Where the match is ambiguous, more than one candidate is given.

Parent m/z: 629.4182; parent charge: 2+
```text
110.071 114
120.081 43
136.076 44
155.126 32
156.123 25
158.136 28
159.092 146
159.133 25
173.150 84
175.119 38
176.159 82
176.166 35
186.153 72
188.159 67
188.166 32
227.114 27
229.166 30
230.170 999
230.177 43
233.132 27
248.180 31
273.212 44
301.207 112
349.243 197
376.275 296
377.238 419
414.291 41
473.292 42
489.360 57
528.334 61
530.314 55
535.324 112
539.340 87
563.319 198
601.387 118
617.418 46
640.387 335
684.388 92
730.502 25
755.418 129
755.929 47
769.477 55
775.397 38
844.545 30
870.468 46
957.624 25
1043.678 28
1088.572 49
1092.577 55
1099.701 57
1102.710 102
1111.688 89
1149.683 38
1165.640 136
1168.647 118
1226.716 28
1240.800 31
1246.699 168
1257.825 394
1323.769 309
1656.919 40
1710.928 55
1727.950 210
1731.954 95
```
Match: [TMT6plex]-AINLQIK[TMT6plex] - fairly confident, 90%
Calculated monoisotopic mass: 1256.8222 Da
Error: -0.3 ppm
Cleavages seen: 6 of 6
From protein: Plexin-A2 (PLXNA2, O75051)
Position in protein: 362-368
Taxon: Homo sapiens
Residues whose order the peaks leave open: none
Labelled peaks: whole tag 230.17 | a1 273.21 | b1 301.21 | y1 376.28 | b2 414.29 | y2 489.36 | b3 528.33 | y3 617.42 | y4 730.50 | b5 769.48 | y5 844.55 | y6 957.62 | prec 1257.83

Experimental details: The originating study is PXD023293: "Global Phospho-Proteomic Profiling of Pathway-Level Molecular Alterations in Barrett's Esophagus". Species of origin: Homo sapiens. Sample conditions: material: esophageal biopsy; multiplexed: Barrett's esophagus, paired adjacent normal and non-Barrett's control biopsies. Enzyme used for proteolysis: trypsin. The measurements were made on Q Exactive HF-X. Fragments with a clear isotope pattern were recalculated as singly charged ions.